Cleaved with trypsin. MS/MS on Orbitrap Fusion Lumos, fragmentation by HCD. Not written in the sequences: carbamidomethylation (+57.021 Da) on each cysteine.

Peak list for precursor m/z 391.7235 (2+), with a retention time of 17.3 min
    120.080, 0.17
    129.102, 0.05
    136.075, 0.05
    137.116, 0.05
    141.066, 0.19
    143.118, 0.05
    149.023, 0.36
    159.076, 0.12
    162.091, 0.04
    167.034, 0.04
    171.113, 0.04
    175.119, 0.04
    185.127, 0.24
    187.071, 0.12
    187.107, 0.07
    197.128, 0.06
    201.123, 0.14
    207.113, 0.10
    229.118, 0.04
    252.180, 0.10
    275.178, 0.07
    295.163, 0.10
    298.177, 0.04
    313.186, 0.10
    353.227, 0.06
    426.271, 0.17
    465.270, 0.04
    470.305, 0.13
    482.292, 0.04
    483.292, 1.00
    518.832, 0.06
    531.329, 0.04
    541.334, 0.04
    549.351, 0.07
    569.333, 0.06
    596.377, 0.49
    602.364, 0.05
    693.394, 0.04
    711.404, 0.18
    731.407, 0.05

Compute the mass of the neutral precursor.
781.432 Da, i.e. (m/z − 1.00728) × 2.

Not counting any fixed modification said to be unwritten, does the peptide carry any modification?
Yes. Present: a heavy SILAC label on R7.

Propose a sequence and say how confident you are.
ADLGLQR[Label:13C(6)15N(4)]
Certainty: confident

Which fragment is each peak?
* 483.292 = y4
* 596.377 = y5
* 185.127 = y1
* 711.404 = y6
* 426.271 = y3
* 201.123 = internal-DL-CO
* 187.071 = b2
* 159.076 = a2
* 313.186 = y2
* 143.118 = internal-LG-CO
* 171.113 = internal-LG
* 693.394 = y6-H2O
* 229.118 = internal-DL

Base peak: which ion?
That's y4 at m/z 483.292, in other words the last 4 residues (GLQR), charge 1+.

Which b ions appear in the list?
b2.